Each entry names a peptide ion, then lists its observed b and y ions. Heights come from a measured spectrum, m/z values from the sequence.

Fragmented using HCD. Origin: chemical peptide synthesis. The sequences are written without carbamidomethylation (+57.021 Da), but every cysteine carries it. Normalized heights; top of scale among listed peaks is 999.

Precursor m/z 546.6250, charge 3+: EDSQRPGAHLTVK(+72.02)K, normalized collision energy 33
147.113 (999) (y1); 347.229 (963) (y2)
399.248 (348) (y6++); 446.297 (408) (y3)
489.723 (383) (b9++); 547.345 (639) (y4)
616.269 (274) (b5); 660.429 (562) (y5)
697.399 (528) (y12++); 746.381 (435) (b13++)
754.913 (367) (y13++); 841.380 (399) (b8)

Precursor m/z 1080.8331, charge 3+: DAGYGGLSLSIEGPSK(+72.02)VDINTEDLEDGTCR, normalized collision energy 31
175.119 (999) (y1); 187.071 (105) (b2)
244.093 (724) (b3); 407.156 (96) (b4)
464.178 (304) (b5); 547.725 (103) (y9++)
634.283 (677) (b7); 721.315 (271) (b8)
834.399 (612) (b9); 918.918 (89) (y15++)
921.431 (27) (b10); 966.483 (99) (b19++)
1074.029 (54) (b21++); 1103.992 (45) (y19++)
1163.558 (208) (b12); 1404.664 (230) (b15)
1604.780 (63) (b16)

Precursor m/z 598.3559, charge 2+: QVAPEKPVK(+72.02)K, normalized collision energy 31
147.113 (395) (y1); 228.134 (599) (b2)
299.171 (419) (b3); 336.226 (5) (y5++)
347.229 (297) (y2); 375.711 (1) (b7++)
396.224 (7) (b4); 446.297 (23) (y3)
449.274 (822) (y7++); 484.792 (620) (y8++)
525.267 (11) (b5); 525.303 (27) (b9++)
534.327 (21) (y9++); 543.350 (718) (y4)
653.362 (2) (b6); 671.445 (231) (y5)
750.414 (3) (b7); 800.488 (104) (y6)
849.483 (37) (b8); 897.540 (999) (y7)
968.578 (759) (y8); 1049.599 (22) (b9)
1067.646 (38) (y9)

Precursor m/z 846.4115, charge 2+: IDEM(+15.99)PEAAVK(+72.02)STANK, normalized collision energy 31
147.113 (182) (y1); 229.118 (234) (b2)
261.156 (97) (y2); 332.193 (110) (y3)
358.161 (667) (b3); 433.241 (68) (y4)
505.196 (292) (b4); 520.273 (193) (y5)
594.317 (182) (y11++); 667.835 (79) (y12++)
720.389 (248) (y6); 731.292 (4) (b6)
732.356 (21) (y13++); 773.359 (2) (b14++)
802.329 (18) (b7); 819.457 (193) (y7)
873.366 (6) (b8); 890.494 (247) (y8)
961.531 (183) (y9); 972.434 (28) (b9)
1090.574 (75) (y10); 1187.627 (999) (y11)
1259.582 (3) (b11); 1334.662 (18) (y12)
1578.732 (6) (y14)

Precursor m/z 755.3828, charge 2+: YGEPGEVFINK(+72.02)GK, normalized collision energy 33
147.113 (335) (y1); 204.134 (157) (y2)
221.092 (664) (b2); 350.135 (186) (b3)
389.727 (12) (y6++); 404.250 (300) (y3)
447.187 (37) (b4); 504.209 (18) (b5)
518.293 (620) (y4); 580.819 (724) (y10++)
631.377 (458) (y5); 633.251 (58) (b6)
732.320 (28) (b7); 778.446 (999) (y6)
877.514 (507) (y7); 1006.557 (200) (y8)
1063.578 (522) (y9); 1160.631 (783) (y10)
1289.674 (16) (y11); 1346.695 (45) (y12)

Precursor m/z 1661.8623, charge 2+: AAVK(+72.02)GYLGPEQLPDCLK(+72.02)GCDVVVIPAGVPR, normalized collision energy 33
175.119 (47) (y1); 242.150 (15) (b3)
272.172 (124) (y2); 428.262 (63) (y4)
442.266 (25) (b4); 499.287 (48) (b5)
499.299 (48) (y5); 596.352 (999) (y6)
662.351 (78) (b6); 709.436 (251) (y7)
775.435 (46) (b7); 808.504 (132) (y8)
832.456 (35) (b8); 907.572 (84) (y9)
1006.641 (61) (y10); 1121.668 (27) (y11)
1186.610 (26) (b11); 1299.694 (53) (b12)
1338.720 (35) (y13)

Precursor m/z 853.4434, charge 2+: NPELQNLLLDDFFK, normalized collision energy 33
147.113 (225) (y1); 212.103 (975) (b2)
294.181 (440) (y2); 341.146 (999) (b3)
441.250 (374) (y3); 454.230 (215) (b4)
556.277 (493) (y4); 582.288 (131) (b5)
671.304 (582) (y5); 696.331 (57) (b6)
784.388 (759) (y6); 796.422 (108) (y13++)
809.415 (111) (b7); 897.472 (826) (y7)
922.499 (40) (b8); 1010.556 (384) (y8)
1035.583 (12) (b9); 1124.599 (734) (y9)
1150.610 (7) (b10); 1252.657 (430) (y10)
1265.637 (20) (b11); 1365.741 (580) (y11)
1494.784 (143) (y12)

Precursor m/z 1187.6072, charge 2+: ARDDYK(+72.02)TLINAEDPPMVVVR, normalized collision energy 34
175.119 (64) (y1); 228.146 (10) (b2)
343.172 (18) (b3); 373.256 (12) (y3)
458.199 (96) (b4); 621.263 (13) (b5)
700.417 (9) (y6); 797.470 (999) (y7)
821.379 (9) (b6); 1148.595 (16) (b9)
1226.620 (15) (y11); 1262.638 (17) (b10)
1333.675 (15) (b11); 1339.704 (16) (y12)
1462.717 (26) (b12); 1577.744 (550) (b13)
1917.015 (20) (y16)

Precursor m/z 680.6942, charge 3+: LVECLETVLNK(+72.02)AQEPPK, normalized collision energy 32
147.113 (119) (y1); 171.113 (63) (y3++)
213.160 (229) (b2); 244.166 (232) (y2)
299.663 (1) (y5++); 335.182 (16) (y6++)
341.218 (999) (y3); 435.240 (38) (y7++)
470.261 (104) (y4); 492.261 (42) (y8++)
502.233 (9) (b4); 548.803 (37) (y9++)
598.320 (118) (y5); 648.862 (1) (y11++)
669.357 (404) (y6); 721.882 (10) (b12++)
744.360 (18) (b6); 785.911 (51) (b13++)
849.940 (3) (y14++); 869.473 (140) (y7)
963.996 (1) (y16++); 983.516 (237) (y8)
1057.560 (2) (b9); 1096.600 (130) (y9)
1195.668 (18) (y10); 1296.716 (11) (y11)
1425.758 (20) (y12)